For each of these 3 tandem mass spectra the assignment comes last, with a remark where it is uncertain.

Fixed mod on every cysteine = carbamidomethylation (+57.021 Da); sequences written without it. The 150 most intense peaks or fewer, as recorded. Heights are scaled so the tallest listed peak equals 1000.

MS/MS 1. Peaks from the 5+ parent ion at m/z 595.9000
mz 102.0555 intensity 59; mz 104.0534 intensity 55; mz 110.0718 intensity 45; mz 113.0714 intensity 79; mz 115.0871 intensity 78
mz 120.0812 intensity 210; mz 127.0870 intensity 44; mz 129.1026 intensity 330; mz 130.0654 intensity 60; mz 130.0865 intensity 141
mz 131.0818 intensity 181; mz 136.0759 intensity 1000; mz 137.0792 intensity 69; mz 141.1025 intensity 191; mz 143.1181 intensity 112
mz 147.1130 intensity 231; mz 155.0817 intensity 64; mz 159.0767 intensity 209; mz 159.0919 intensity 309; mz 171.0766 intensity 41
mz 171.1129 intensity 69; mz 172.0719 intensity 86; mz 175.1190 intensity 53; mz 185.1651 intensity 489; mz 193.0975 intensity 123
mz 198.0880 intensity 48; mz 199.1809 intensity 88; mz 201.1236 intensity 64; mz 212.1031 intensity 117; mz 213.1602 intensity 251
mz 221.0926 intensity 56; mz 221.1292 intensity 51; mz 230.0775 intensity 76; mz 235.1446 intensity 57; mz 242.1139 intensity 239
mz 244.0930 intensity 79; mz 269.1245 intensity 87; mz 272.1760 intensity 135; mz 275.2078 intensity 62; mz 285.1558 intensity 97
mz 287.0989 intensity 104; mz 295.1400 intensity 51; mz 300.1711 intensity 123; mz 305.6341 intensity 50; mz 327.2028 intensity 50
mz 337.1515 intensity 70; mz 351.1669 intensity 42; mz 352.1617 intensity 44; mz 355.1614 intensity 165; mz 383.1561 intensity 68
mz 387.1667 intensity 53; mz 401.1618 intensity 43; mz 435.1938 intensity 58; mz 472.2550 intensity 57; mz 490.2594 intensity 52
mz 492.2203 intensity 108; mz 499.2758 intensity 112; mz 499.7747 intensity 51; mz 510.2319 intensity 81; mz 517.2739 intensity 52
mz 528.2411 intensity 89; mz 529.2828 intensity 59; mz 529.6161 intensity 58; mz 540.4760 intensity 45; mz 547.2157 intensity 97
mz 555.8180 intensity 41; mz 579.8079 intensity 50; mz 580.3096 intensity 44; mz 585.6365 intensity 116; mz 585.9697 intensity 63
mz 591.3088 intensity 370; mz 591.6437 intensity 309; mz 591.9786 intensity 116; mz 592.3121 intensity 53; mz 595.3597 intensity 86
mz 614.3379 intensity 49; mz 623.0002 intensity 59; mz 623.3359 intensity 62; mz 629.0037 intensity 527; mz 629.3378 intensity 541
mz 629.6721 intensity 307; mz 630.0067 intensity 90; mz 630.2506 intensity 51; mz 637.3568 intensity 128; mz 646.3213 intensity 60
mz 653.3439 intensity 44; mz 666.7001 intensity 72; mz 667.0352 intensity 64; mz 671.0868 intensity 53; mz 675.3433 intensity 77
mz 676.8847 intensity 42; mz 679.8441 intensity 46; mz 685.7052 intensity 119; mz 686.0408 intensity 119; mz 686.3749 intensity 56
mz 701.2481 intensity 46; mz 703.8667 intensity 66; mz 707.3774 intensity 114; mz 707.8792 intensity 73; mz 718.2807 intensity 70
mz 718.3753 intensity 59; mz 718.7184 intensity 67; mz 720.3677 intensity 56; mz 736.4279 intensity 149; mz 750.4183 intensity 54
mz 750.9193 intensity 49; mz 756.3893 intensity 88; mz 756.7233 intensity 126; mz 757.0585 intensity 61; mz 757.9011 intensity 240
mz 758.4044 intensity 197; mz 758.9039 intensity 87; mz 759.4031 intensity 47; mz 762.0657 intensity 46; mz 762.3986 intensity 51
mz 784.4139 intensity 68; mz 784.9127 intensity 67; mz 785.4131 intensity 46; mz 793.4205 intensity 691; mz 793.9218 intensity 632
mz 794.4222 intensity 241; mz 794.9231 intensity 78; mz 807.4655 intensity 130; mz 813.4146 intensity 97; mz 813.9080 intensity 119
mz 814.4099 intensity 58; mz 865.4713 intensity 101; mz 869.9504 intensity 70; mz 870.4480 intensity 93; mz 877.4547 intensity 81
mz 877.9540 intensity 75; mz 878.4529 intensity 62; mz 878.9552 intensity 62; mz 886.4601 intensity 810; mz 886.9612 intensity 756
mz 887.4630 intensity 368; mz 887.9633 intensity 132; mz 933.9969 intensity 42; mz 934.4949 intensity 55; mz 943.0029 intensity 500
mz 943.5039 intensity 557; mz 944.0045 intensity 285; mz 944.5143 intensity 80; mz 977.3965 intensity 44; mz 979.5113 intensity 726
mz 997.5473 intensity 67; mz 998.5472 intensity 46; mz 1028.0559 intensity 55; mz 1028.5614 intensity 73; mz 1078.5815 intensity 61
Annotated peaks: 147.1130 -> y1 +K; 275.2078 -> y2 +K; 614.3379 -> y9 2+; 707.3774 -> y10 2+ +W; 757.9011 -> y11 2+ +T; 793.4205 -> y12 2+ +A; 529.2828 -> y12 3+; 886.4601 -> y13 2+ +W; 591.3088 -> y13 3+; 943.0029 -> y14 2+ +I; 629.0037 -> y14 3+; 666.7001 -> y15 3+ +I; 1028.0559 -> y16 2+ +G; 685.7052 -> y16 3+; 762.0657 -> y18 3+ +DN; 159.0767 -> b2 +AS; 528.2411 -> b6; 977.3965 -> b10; 129.1026 -> y1-H2O; 130.0865 -> y1-NH3; 784.4139 -> y12-H2O 2+; 877.4547 -> y13-H2O 2+; 933.9969 -> y14-H2O 2+; 934.4949 -> y14-NH3 2+; 242.1139 -> b3-H2O; 510.2319 -> b6-H2O; 131.0818 -> a2; 143.1181 -> int. GI-CO; 171.1129 -> int. GI; 172.0719 -> int. NG; 193.0975 -> int. GY-CO; 212.1031 -> int. PN; 221.0926 -> int. GY; 230.0775 -> int. DN; 269.1245 -> int. PNG; 272.1760 -> int. IW-CO; 285.1558 -> int. NGI; 287.0989 -> int. DNG; 300.1711 -> int. IW; 472.2550 -> int. IWAT; 517.2739 -> int. TWKT; 547.2157 -> int. PNGYD; 104.0534 -> imm(M); 136.0759 -> imm(Y); 159.0919 -> imm(W); 137.0792 -> imm(Y) iso1; 529.6161 -> y12 3+ iso1; 591.6437 -> y13 3+ iso1; 591.9786 -> y13 3+ iso2; 592.3121 -> y13 3+ iso3; 629.3378 -> y14 3+ iso1; 629.6721 -> y14 3+ iso2; 630.0067 -> y14 3+ iso3; 667.0352 -> y15 3+ iso1; 686.0408 -> y16 3+ iso1; 686.3749 -> y16 3+ iso2; 707.8792 -> y10 2+ iso1; 758.4044 -> y11 2+ iso1; 758.9039 -> y11 2+ iso2; 759.4031 -> y11 2+ iso3; 762.3986 -> y18 3+ iso1; 784.9127 -> y12-H2O 2+ iso1; 785.4131 -> y12-H2O 2+ iso2; 793.9218 -> y12 2+ iso1; 794.4222 -> y12 2+ iso2; 794.9231 -> y12 2+ iso3; 877.9540 -> y13-H2O 2+ iso1; 878.4529 -> y13-H2O 2+ iso2; 878.9552 -> y13-H2O 2+ iso3; 886.9612 -> y13 2+ iso1; 887.4630 -> y13 2+ iso2; 887.9633 -> y13 2+ iso3; 943.5039 -> y14 2+ iso1; 944.0045 -> y14 2+ iso2; 944.5143 -> y14 2+ iso3; 1028.5614 -> y16 2+ iso1
Assignment: ASTPNGYDNGIIWATWKTRWYSMKK selected as M+1, 55%; ASTPNGYDN(+0.98)GIIWATWKTRWYSMKK, 30%

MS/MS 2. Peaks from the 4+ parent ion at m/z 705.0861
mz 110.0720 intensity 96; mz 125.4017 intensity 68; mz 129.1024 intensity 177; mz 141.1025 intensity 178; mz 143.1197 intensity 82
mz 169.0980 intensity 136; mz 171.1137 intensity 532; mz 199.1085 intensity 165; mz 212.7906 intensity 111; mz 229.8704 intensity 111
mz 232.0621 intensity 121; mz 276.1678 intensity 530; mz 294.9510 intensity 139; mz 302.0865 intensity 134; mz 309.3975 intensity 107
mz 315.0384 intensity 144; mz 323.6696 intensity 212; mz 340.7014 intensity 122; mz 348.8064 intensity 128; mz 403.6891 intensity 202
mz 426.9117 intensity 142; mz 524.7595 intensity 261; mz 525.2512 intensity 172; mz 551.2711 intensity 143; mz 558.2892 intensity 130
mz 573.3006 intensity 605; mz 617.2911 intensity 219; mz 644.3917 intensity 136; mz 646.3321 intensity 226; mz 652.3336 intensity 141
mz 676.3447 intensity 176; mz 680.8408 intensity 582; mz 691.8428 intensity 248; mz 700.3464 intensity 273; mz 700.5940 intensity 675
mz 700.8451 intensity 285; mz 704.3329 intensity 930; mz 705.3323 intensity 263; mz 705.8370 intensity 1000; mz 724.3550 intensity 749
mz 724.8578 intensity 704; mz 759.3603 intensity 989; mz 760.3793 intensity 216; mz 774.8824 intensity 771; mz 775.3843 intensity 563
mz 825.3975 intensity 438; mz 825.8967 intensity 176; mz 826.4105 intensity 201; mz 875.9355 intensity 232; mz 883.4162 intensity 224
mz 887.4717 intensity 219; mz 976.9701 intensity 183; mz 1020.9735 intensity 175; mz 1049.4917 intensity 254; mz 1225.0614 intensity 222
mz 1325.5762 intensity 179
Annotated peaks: 276.1678 -> y2 +TR; 573.3006 -> y5 +PAE; 759.3603 -> y7 +GE; 887.4717 -> y8 +K; 558.2892 -> y10 2+ +DL; 652.3336 -> y12 2+ +TS; 680.8408 -> y13 2+ +G; 724.3550 -> y14 2+ +S; 774.8824 -> y15 2+ +T; 825.3975 -> y16 2+ +T; 875.9355 -> y17 2+ +T; 976.9701 -> y19 2+ +SD; 646.3321 -> b6-H2O; 323.6696 -> b6-H2O 2+; 1049.4917 -> b10-NH3; 524.7595 -> b10-H2O 2+; 525.2512 -> b10-NH3 2+; 1020.9735 -> b20-NH3 2+; 700.3464 -> parent-H2O 4+; 700.5940 -> parent-NH3 4+; 141.1025 -> int. PA-CO; 169.0980 -> int. PA; 110.0720 -> imm(H); 700.8451 -> parent-NH3 4+ iso1; 724.8578 -> y14 2+ iso1; 775.3843 -> y15 2+ iso1; 825.8967 -> y16 2+ iso1
Assignment: QPITSHLSSDTTTSGTSDLKGEPAETR selected as M+1, 85%; Q(+0.98)PITSHLSSDTTTSGTSDLKGEPAETR, 5%
Deamidation and a 13C precursor both add about 1 Da.
Bonds covered: 12 of 26

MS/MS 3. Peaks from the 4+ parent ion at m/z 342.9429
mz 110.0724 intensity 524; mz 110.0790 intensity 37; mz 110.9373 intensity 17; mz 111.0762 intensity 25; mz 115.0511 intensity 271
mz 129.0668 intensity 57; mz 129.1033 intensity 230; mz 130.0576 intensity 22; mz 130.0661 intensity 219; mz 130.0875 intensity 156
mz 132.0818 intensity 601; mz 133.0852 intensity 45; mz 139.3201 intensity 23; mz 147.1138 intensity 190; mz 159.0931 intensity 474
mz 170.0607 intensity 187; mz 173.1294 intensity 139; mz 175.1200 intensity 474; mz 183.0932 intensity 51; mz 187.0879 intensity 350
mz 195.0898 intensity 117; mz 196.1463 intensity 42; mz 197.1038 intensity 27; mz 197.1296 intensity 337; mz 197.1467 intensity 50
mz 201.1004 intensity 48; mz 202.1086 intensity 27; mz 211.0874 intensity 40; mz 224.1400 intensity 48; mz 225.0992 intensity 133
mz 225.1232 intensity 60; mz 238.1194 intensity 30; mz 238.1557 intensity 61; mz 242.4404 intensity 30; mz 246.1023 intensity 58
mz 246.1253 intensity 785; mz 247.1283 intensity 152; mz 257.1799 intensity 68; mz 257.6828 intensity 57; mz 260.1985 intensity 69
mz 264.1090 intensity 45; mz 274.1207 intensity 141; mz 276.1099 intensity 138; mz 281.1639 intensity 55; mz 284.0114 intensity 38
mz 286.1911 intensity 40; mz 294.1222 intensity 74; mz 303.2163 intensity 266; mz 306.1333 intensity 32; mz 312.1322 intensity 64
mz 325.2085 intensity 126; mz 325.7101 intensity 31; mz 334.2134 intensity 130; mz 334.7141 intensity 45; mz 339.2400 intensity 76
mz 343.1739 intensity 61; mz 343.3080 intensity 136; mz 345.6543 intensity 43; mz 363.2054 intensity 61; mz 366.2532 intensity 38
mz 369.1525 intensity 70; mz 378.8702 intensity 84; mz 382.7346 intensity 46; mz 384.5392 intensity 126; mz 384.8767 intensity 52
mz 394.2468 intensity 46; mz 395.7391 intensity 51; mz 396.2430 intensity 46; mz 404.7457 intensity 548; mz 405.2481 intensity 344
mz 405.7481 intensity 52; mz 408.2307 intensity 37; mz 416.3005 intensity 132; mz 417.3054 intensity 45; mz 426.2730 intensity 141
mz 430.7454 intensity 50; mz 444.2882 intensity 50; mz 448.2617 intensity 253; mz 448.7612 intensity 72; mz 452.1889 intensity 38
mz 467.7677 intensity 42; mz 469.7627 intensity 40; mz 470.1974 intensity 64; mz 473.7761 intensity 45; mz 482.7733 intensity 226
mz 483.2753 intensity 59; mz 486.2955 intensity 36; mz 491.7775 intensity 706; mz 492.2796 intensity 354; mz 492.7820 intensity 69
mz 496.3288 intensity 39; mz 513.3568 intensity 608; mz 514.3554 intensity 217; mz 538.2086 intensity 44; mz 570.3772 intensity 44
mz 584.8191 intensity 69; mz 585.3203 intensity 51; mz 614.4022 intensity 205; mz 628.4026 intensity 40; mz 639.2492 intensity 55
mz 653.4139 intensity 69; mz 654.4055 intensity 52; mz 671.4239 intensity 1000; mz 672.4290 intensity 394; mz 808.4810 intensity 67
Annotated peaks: 175.1200 -> y1 +R; 303.2163 -> y2 +K; 416.3005 -> y3 +L; 513.3568 -> y4 +P; 257.1799 -> y4 2+; 614.4022 -> y5 +T; 671.4239 -> y6 +G; 808.4810 -> y7 +H; 404.7457 -> y7 2+; 448.2617 -> y8 2+ +S; 491.7775 -> y9 2+ +S; 584.8191 -> y10 2+ +W; 286.1911 -> y2-NH3; 496.3288 -> y4-NH3; 653.4139 -> y6-H2O; 395.7391 -> y7-H2O 2+; 482.7733 -> y9-H2O 2+; 173.1294 -> a2; 195.0898 -> int. HG; 197.1038 -> int. SH-CO; 225.0992 -> int. SH; 246.1253 -> int. SW-CO; 274.1207 -> int. SW; 294.1222 -> int. SSH-H2O; 312.1322 -> int. SSH; 339.2400 -> int. PLK; 369.1525 -> int. SSHG; 110.0724 -> imm(H); 159.0931 -> imm(W); 111.0762 -> imm(H) iso1; 247.1283 -> int. SW-CO iso1; 396.2430 -> y7-H2O 2+ iso1; 405.2481 -> y7 2+ iso1; 405.7481 -> y7 2+ iso2; 417.3054 -> y3 iso1; 448.7612 -> y8 2+ iso1; 483.2753 -> y9-H2O 2+ iso1; 492.2796 -> y9 2+ iso1; 492.7820 -> y9 2+ iso2; 514.3554 -> y4 iso1; 585.3203 -> y10 2+ iso1; 672.4290 -> y6 iso1
Assignment: LSWSSHGTPLKR, 99%
Precursor mass error: +8.4 ppm | Bonds covered: 10 of 11

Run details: The sample was prepared from Homo sapiens. For digestion, trypsin was used. Fragmented using HCD.